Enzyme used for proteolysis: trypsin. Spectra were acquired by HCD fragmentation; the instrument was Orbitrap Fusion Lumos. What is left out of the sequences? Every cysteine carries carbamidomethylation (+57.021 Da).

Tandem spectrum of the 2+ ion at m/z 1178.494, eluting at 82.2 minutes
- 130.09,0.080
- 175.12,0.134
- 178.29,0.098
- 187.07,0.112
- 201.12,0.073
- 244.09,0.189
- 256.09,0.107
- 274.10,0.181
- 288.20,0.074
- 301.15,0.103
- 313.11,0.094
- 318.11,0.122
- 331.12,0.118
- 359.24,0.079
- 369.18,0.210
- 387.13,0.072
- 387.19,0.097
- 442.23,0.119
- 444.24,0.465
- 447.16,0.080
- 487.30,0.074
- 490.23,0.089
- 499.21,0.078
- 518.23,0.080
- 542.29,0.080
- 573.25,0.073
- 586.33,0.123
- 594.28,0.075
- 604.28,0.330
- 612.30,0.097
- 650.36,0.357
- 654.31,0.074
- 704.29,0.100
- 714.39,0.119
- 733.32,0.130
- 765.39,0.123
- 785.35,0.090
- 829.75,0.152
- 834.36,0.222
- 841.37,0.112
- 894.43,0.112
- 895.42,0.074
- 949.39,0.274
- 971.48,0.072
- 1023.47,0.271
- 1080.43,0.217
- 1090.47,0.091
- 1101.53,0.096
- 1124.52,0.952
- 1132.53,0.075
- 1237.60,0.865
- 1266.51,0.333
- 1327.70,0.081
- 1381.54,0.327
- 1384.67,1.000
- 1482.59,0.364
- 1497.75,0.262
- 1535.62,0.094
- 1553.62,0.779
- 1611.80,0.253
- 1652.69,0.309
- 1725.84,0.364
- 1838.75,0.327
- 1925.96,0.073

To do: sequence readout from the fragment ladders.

The neutral mass calculated from the precursor m/z 1178.494 and charge 2+ is 2354.973 Da.

Series: y; read from: C-terminus; start: water plus a proton (19.018):
y(n) 444.24: +425.22 = an unassigned stretch
y(n) 604.28: +160.04 = C(+57.02)
y(n) 733.32: +129.04 = E
y(n) 834.36: +101.04 = T
y(n) 949.39: +115.03 = D
y(n) 1080.43: +131.04 = M
y(n) 1266.51: +186.08 = W
y(n) 1381.54: +115.03 = D
y(n) 1482.59: +101.05 = T
y(n) 1553.62: +71.03 = A
y(n) 1652.69: +99.07 = V
y(n) 1838.75: +186.06 = a gap that may be W, or A + D, or E + G (this step gives no order)
Beyond the last y ion, up to the whole peptide (MH+): 517.23 = an unassigned stretch

Reading from the N-terminal end, the b series starts at a proton (1.007):
b(n) 187.07: +186.06 = a gap that may be W, or A + D, or E + G (this step gives no order)
b(n) 274.10: +87.03 = S
b(n) 387.19: +113.09 = L/I
b(n) 518.23: +131.04 = M
b(n) 704.29: +186.06 = a gap that may be W, or A + D, or E + G (this step gives no order)
b(n) 1090.47: +386.18 = an unassigned stretch

That gives [gap 186.06]SLM[gap 186.06]VATDWMDTEC[gap 425.22]; these steps do not settle the rest. Each L may be isoleucine.

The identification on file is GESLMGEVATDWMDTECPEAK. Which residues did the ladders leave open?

186.06 = GE (calculated 186.064)
186.06 = GE (calculated 186.064)
425.22 = PEAK (calculated 425.227)
Peptide mass: 2354.970 Da (calculated).

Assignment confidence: near certain
Fragment matches: {"y1-NH3": 130.09, "b2": 187.07, "y2-NH3": 201.12, "b3-H2O": 256.09, "b3": 274.10, "internal MGE": 318.11, "b4-H2O": 369.18, "internal ECP": 387.13, "b4": 387.19, "y4": 444.24, "a5": 490.23, "b5": 518.23, "y5": 604.28, "b7": 704.29, "y6": 733.32, "b8-H2O": 785.35, "y7": 834.36, "y8": 949.39, "y9": 1080.43, "b11": 1090.47, "y10": 1266.51, "y11": 1381.54, "y12": 1482.59, "y13-H2O": 1535.62, "y13": 1553.62, "y14": 1652.69, "y16": 1838.75}